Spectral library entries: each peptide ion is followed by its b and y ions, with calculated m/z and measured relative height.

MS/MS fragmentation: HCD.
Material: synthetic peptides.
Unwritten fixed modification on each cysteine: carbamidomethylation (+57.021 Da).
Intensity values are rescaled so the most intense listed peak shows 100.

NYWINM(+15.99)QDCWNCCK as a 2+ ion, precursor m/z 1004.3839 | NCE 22
865.831|100 y12++,
1431.491|63 y10,
464.193|62 b3,
1544.575|30 y11,
581.217|23 y4,
1042.354|19 y7,
577.277|18 b4,
278.114|17 b2,
1317.448|17 y9,
467.174|16 y3,
1170.412|16 y8,
927.327|14 y6,
947.362|12 y13++,
307.143|11 y2,
767.296|10 y5,
716.249|8 y10++,
772.791|8 y11++,
1730.654|8 y12,
838.355|7 b6,
1427.551|5 b10,
147.113|4 y1,
691.320|4 b5,
1081.441|4 b8,
966.414|3 b7,
1241.471|2 b9,
1541.594|1 b11

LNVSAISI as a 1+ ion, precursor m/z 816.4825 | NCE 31
228.134|100 b2,
485.272|58 b5,
327.203|38 b3,
598.356|23 b6,
219.134|19 y2,
414.235|18 b4,
685.388|8 b7,
332.218|5 y3

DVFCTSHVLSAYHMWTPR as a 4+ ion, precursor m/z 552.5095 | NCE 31
664.978|100 y16+++,
690.339|60 y5,
615.956|54 y15+++,
559.299|46 y4,
843.414|29 y14++,
215.103|27 b2,
414.203|27 y6++,
631.311|25 y10++,
827.398|25 y6,
574.769|17 y9++,
680.845|17 y11++,
749.375|17 y12++,
175.119|15 y1,
272.172|15 y2,
792.891|15 y13++,
1261.615|15 y10,
373.219|12 y3,
499.919|12 y12+++,
528.930|10 y13+++,
562.612|10 y14+++,
990.461|10 y7,
1148.531|10 y9,
923.430|6 y15++,
495.734|4 y7++,
531.253|2 y8++

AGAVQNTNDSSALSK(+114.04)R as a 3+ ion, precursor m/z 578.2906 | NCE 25
504.289|100 y3,
617.373|71 y4,
717.850|60 y12++,
653.821|43 y11++,
200.103|40 b3,
688.410|39 y5,
299.171|35 b4,
775.442|30 y6,
767.384|25 y13++,
309.190|17 y4++,
427.230|17 b5,
596.799|17 y10++,
417.257|14 y2,
344.709|12 y5++,
862.474|12 y7,
388.225|11 y6++,
129.066|10 b2,
871.390|10 b9,
546.276|9 y9++,
1116.492|8 b12,
175.119|7 y1,
431.741|7 y7++,
802.903|6 y14++,
831.414|6 y15++,
977.501|6 y8,
489.254|5 y8++,
541.273|5 b6,
1045.454|4 b11,
1091.544|4 y9,
252.648|3 y3++,
756.363|3 b8,
958.422|3 b10,
1192.592|2 y10,
1306.635|2 y11

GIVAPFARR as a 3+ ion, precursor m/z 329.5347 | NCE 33
323.693|100 y5++,
359.211|47 y6++,
175.119|39 y1,
408.746|22 y7++,
646.378|16 y5,
171.113|15 b2,
549.326|13 y4,
402.257|7 y3,
275.166|4 y4++,
717.415|2 y6,
331.220|1 y2

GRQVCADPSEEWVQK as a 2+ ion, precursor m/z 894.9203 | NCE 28
787.352|100 b7,
1002.489|59 y8,
1229.521|32 b11,
1514.669|32 b13,
275.171|18 y2,
708.304|18 b12++,
788.359|18 y13++,
374.240|14 y3,
560.319|14 y4,
1415.601|14 b12,
147.113|9 y1,
615.264|9 b11++,
757.838|9 b13++,
1100.479|9 b10,
1642.728|9 b14,
672.325|5 b6,
689.362|5 y5

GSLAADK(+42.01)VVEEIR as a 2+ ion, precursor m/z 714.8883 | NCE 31
1100.595|100 y9,
1029.557|77 y8,
645.357|58 y5,
744.425|54 y6,
1171.632|49 y10,
914.531|42 y7,
546.288|33 y4,
258.145|29 b3,
288.203|23 y2,
329.182|17 b4,
417.246|16 y3,
175.119|15 y1,
400.219|6 b5,
685.352|4 b7,
457.769|3 y7++,
784.420|3 b8,
1012.531|3 b10,
515.282|2 y8++,
550.801|2 y9++,
586.320|2 y10++,
1284.716|2 y11

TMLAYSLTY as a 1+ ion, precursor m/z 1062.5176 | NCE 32
346.180|100 b3,
233.095|69 b2,
417.217|66 b4,
283.129|20 y2,
580.280|9 b5,
182.081|5 y1,
667.312|5 b6,
396.213|2 y3,
646.308|2 y5,
881.444|2 b8

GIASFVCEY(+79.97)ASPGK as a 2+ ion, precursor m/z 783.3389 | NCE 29
991.359|100 y8,
1090.427|75 y9,
301.187|56 y3,
1237.496|32 y10,
1324.528|32 y11,
171.113|27 b2,
388.219|18 y4,
831.328|18 y7,
702.286|17 y6,
1395.565|14 y12,
242.150|13 b3,
496.183|13 y8++,
619.252|13 y10++,
329.182|12 b4,
545.717|12 y9++,
459.256|10 y5,
662.768|10 y11++,
476.250|7 b5,
575.319|7 b6,
147.113|4 y1,
204.134|4 y2,
698.286|3 y12++,
1265.491|3 b11,
735.349|2 b7,
754.828|2 y13++

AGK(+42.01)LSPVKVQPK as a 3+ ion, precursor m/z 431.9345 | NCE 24
611.880|100 y11++,
498.316|71 y9++,
583.369|50 y10++,
441.774|48 y8++,
398.258|46 y7++,
299.171|34 b3,
129.066|14 b2,
244.166|14 y2,
599.388|12 y5,
795.509|10 y7,
471.293|9 y4,
882.541|7 y8,
499.287|5 b5,
412.255|4 b4,
372.224|3 y3,
698.456|3 y6,
995.625|3 y9,
300.197|2 y5++,
596.340|2 b6,
922.572|2 b9,
147.113|1 y1,
695.409|1 b7